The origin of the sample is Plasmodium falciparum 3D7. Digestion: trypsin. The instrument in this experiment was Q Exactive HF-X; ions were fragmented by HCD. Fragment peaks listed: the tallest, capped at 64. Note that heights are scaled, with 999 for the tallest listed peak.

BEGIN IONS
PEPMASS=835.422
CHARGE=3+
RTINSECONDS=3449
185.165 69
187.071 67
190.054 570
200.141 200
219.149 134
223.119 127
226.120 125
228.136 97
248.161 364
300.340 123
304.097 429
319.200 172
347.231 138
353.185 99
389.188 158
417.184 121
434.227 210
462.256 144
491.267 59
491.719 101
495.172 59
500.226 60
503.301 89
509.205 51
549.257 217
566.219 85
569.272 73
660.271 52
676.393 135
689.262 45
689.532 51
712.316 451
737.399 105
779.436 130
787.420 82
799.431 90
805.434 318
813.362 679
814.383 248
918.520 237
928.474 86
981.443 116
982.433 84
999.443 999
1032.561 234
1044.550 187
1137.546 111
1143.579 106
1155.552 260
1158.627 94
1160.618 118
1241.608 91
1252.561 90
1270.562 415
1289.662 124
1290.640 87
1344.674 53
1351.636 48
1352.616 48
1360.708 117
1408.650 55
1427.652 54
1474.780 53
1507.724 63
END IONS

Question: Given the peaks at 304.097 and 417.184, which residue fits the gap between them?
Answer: Peak-to-peak difference 113.087; matches leucine or isoleucine (L/I), residue mass 113.084.

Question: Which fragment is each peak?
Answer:
248.161 → y2 +TK
347.231 → y3 +V
462.256 → y4 +D
676.393 → y6 +TL
805.434 → y7 +E
918.520 → y8 +L
1032.561 → y9 +N
1160.618 → y10 +Q
1289.662 → y11 +E
1360.708 → y12 +A
737.399 → y13++ +L
1044.550 → y18++
190.054 → b1 +(+42.01)-M(+15.99)
304.097 → b2 +N
417.184 → b3 +I
660.271 → b5 +NE
223.119 → y4-NH3++
787.420 → y7-H2O
353.185 → b3-CH4SO
389.188 → a3

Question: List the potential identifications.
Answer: (+42.01)-M(+15.99)NINEKDKLAEQNLETLDVTK
Confidence: 99%